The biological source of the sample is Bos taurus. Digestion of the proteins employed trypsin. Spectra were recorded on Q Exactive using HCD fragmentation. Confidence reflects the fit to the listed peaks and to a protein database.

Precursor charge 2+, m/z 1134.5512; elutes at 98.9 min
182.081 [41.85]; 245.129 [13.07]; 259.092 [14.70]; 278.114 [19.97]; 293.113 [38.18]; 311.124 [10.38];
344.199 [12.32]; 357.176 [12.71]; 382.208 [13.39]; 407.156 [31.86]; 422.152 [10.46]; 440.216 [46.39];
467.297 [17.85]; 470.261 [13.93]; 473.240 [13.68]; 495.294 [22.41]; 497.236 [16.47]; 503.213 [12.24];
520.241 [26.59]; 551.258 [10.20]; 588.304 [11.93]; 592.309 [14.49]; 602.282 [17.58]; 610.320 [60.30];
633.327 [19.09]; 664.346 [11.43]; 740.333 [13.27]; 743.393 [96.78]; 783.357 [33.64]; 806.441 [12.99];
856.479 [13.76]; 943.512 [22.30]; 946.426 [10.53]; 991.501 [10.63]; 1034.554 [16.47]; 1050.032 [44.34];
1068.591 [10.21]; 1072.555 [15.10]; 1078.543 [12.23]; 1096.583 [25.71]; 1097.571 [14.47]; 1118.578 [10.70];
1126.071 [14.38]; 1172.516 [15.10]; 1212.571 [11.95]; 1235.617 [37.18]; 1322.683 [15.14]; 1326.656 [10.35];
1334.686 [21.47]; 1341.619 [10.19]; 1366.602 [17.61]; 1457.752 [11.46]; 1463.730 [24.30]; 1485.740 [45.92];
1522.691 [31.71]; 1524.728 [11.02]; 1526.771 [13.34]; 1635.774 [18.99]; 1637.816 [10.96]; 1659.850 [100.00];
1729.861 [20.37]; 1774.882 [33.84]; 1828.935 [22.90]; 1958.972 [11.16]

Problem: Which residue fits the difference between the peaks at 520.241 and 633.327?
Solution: The distance between the peaks is 113.086, which fits the residue mass of leucine or isoleucine (L/I), 113.084.

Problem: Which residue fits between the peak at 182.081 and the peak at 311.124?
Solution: Taking the difference yields 129.043, in agreement with glutamate (E), residue mass 129.043.

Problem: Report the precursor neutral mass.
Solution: 2267.088 Da, which is the difference m/z − 1.00728 multiplied by 2.

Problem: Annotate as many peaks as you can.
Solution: 182.081 [y1], 278.114 [b2], 293.113 [y2-H2O], 311.124 [y2], 344.199 [internal PFV], 357.176 [internal NEL], 407.156 [b3], 470.261 [internal NELL], 473.240 [internal PFVE], 503.213 [b4-NH3], 520.241 [b4], 602.282 [internal PFVEE], 633.327 [b5], 783.357 [y6], 946.426 [y7], 1068.591 [a10], 1096.583 [b10], 1172.516 [y9], 1322.683 [b12], 1366.602 [y11], 1457.752 [a13], 1485.740 [b13], 1522.691 [y13], 1635.774 [y14], 1729.861 [b15], 1828.935 [b16]

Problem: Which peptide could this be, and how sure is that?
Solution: YNELLLGVGHPEYPFVEEY [0.99]

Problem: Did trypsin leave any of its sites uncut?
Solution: No, none.